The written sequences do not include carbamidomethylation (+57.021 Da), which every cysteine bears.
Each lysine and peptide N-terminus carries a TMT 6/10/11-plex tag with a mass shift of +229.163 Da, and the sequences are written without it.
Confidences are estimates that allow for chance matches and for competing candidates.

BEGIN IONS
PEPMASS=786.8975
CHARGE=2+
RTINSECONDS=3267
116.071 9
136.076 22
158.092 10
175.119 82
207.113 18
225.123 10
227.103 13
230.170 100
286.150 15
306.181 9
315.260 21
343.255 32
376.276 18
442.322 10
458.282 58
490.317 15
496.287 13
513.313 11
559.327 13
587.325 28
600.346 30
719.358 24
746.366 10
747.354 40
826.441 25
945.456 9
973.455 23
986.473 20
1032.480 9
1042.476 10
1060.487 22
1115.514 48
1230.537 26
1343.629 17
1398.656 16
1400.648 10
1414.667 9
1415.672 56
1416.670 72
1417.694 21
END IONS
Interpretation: LDQ[Deamidated]CPESPLQR (0.99)
Monoisotopic mass: 1571.7816 Da
Cleavages seen: 7 of 10
Protein match: Keratinocyte proline-rich protein (KPRP, Q5T749)
Location: 388-398
Residues the ladder does not order: P5-E6, P8-Q10
Annotation: y1-NH3 at 158.092; y1 at 175.119; internal PE at 227.103; cleaved tag at 230.170; y2-NH3 at 286.150; a1 at 315.260; b1 at 343.255; b2 at 458.282; y4-NH3 at 496.287; y4 at 513.313; a3 at 559.327; b3 at 587.325; y5 at 600.346; a4 at 719.358; b4 at 747.354; y7 at 826.441; a6 at 945.456; b6 at 973.455; y8 at 986.473; a7 at 1032.480; b7-H2O at 1042.476; b7 at 1060.487; y9 at 1115.514; y10 at 1230.537

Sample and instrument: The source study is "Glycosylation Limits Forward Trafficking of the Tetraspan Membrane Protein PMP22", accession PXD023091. The sample under study is from Homo sapiens. Sample conditions: strain: HEK293; material: cell lysate; treatment: anti-myc co-immunoprecipitation (PMP22 bait); extract: anti-myc immunoprecipitate; method: TMT 6-plex, MudPIT LC-MS/MS. Proteins were cut into peptides with trypsin. The fragmentation method was HCD.